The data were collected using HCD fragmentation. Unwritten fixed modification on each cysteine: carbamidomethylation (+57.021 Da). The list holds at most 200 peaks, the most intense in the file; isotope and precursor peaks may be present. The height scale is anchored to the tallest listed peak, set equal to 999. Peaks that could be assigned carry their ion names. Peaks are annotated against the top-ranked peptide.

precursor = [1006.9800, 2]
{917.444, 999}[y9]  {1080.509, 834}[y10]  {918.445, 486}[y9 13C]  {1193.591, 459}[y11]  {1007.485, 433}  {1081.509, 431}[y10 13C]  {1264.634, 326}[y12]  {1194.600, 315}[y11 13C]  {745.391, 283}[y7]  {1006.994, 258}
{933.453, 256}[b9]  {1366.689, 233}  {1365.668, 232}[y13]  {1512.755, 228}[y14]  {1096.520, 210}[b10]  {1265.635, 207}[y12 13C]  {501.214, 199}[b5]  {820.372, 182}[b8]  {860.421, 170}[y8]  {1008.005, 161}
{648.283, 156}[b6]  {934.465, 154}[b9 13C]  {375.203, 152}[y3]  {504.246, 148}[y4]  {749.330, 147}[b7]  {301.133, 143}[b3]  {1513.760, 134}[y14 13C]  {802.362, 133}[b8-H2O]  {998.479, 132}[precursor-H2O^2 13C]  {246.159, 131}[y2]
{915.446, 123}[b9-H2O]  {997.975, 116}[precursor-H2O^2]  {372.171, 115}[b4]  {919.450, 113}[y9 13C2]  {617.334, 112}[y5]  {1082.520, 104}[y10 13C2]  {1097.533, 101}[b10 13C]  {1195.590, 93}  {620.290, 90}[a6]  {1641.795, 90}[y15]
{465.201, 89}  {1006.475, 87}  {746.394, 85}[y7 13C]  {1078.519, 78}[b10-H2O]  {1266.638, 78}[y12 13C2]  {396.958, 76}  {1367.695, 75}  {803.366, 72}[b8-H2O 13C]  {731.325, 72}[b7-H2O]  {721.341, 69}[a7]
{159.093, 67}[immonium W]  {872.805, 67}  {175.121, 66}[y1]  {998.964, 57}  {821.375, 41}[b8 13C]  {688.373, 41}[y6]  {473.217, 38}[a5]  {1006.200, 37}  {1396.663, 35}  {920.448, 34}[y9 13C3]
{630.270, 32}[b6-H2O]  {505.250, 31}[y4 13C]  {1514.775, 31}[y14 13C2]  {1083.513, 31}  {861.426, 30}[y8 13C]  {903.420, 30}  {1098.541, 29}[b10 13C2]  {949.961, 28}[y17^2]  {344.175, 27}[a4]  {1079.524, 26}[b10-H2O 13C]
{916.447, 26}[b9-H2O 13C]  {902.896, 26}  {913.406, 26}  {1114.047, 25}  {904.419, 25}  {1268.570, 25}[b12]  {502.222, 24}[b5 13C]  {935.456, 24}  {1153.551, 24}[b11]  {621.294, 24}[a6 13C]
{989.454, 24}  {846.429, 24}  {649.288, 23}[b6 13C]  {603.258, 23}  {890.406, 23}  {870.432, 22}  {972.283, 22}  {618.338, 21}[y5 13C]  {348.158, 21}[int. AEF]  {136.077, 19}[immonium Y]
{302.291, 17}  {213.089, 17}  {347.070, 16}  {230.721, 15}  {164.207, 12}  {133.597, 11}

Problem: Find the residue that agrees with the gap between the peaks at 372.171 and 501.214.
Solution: Gap: 129.043 | Match: glutamate (E) | Residue mass: 129.043

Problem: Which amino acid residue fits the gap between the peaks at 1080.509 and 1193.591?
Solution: The step is 113.082; leucine or isoleucine (L/I) has residue mass 113.084 and matches it.

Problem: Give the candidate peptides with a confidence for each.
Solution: GGWAEFTALYGDGALEEAR (0.99)

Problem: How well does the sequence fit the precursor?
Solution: theoretical_mz=1006.9711; error=+8.9 ppm.

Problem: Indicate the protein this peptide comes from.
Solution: Bcl-2-like protein 2 (BCL2L2, Q92843), residues 142 to 160.

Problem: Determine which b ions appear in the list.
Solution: b3, b4, b5, b6, b7, b8, b9, b10, b11 and b12.

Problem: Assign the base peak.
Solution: At m/z 917.444 the ion is y9, which denotes the last 9 residues (GDGALEEAR), charge 1+.